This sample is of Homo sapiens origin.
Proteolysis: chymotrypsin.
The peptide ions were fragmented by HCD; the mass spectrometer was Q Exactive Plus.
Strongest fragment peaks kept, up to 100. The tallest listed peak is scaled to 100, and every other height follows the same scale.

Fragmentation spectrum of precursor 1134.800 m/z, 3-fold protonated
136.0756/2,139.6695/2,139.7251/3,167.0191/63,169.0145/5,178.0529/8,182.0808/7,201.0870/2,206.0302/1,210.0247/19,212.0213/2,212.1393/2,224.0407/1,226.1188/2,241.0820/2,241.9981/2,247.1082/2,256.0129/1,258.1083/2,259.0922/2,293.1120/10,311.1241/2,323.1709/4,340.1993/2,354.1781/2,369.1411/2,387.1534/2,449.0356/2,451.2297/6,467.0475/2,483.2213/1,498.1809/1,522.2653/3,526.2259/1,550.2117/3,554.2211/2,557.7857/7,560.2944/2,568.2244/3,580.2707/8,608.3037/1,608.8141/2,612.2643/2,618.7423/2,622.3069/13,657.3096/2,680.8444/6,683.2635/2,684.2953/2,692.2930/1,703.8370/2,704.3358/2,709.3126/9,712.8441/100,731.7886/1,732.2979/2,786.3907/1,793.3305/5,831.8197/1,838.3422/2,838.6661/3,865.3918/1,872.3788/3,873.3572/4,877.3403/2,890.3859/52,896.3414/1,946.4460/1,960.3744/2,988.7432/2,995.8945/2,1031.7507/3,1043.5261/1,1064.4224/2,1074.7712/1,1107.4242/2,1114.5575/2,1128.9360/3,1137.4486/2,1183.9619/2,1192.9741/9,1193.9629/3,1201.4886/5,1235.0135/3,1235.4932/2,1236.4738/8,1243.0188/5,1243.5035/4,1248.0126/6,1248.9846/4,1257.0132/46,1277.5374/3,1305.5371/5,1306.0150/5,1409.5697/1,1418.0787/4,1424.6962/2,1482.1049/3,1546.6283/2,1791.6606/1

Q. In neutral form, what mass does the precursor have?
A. 3401.378 Da; that is (m/z − 1.00728) times 3.

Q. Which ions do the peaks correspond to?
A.
mz,ion
890.3859,y7
1257.0132,b22^2
293.1120,y2-H2O
709.3126,PPQQEE internal
1192.9741,b21^2
580.2707,PPQQE internal
1236.4738,b11
182.0808,y1
1248.0126,b22-H2O^2
451.2297,QQPP internal
1305.5371,b23^2
793.3305,y6
1418.0787,b25^2
323.1709,QPP internal
873.3572,y7-NH3
1128.9360,b20^2
568.2244,y4
550.2117,y4-H2O
872.3788,y7-H2O
1482.1049,b26^2
311.1241,y2
354.1781,QQP internal
1064.4224,b19^2
1107.4242,b10
136.0756,immonium Y
618.7423,b11^2
683.2635,b6
554.2211,b5
1183.9619,b21-H2O^2
612.2643,PQQEE internal
877.3403,b8
1546.6283,b27^2
995.8945,b18^2
960.3744,b17^2
526.2259,a5
831.8197,b15^2
483.2213,EQQP internal
1409.5697,b25-NH3^2
731.7886,b13^2
1791.6606,b16
896.3414,b16^2

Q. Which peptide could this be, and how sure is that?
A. ASEEHEGHTEEPEAEEQAHEQQPPQQEEY, confident

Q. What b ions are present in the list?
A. b5, b6, b8, b10, b11, b13, b15, b16, b17, b18, b19, b20, b21, b22, b23, b25, b26 and b27.

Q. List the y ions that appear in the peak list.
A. y1, y2, y4, y6 and y7.

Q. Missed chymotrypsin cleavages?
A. Missed cleavages: none.